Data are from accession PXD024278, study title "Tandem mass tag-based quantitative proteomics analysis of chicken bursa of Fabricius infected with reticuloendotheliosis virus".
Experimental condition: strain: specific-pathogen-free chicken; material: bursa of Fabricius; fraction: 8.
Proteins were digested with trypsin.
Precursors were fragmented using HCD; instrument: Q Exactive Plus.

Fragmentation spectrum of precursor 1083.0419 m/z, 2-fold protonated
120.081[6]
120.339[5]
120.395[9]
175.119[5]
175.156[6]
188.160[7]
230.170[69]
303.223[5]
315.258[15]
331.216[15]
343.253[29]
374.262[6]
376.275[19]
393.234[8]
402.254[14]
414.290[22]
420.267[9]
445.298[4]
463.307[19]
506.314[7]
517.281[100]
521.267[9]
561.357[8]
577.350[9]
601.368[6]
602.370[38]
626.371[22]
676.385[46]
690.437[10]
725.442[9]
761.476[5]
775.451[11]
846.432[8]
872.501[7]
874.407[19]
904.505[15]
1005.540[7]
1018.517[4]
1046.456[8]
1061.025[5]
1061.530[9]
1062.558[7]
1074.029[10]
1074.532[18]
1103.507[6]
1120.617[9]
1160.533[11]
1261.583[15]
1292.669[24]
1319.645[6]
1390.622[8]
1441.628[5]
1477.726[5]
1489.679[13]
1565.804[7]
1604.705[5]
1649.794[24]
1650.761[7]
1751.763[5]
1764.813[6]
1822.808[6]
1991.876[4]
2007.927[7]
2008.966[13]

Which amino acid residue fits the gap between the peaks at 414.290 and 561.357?
That is a gap of 147.067, so it matches phenylalanine (F) (residue mass 147.068).

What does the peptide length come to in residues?
18 residues in total.

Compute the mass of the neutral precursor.
With 1.00728 as the proton mass, (m/z − 1.00728) × 2 = 2164.069 Da.

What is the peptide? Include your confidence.
(+229.16)-LAFDVETGPC(+57.02)PVETSGTR (confidence 99%)

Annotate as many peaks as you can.
120.081: imm. F; 175.119: y1; 230.170: tag ion; 315.258: a1; 343.253: b1; 414.290: b2; 521.267: y5; 561.357: b3; 676.385: b4; 775.451: b5; 846.432: y8; 904.505: b6; 1005.540: b7; 1062.558: b8; 1074.029: parent-H2O²⁺; 1074.532: parent-NH3²⁺; 1103.507: y10; 1160.533: y11; 1261.583: y12; 1319.645: b10; 1390.622: y13; 1489.679: y14; 1604.705: y15; 1751.763: y16; 1822.808: y17

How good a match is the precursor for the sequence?
That is an error of +0.9 ppm, since the calculated m/z is 1083.0409.

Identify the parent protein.
Protein-glutamine gamma-glutamyltransferase 2 (TGM2, Q01841), residues 57 to 74; the same sequence is also encoded elsewhere (other genes: 1).

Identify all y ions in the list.
y1, y5, y8, y10, y11, y12, y13, y14, y15, y16 and y17.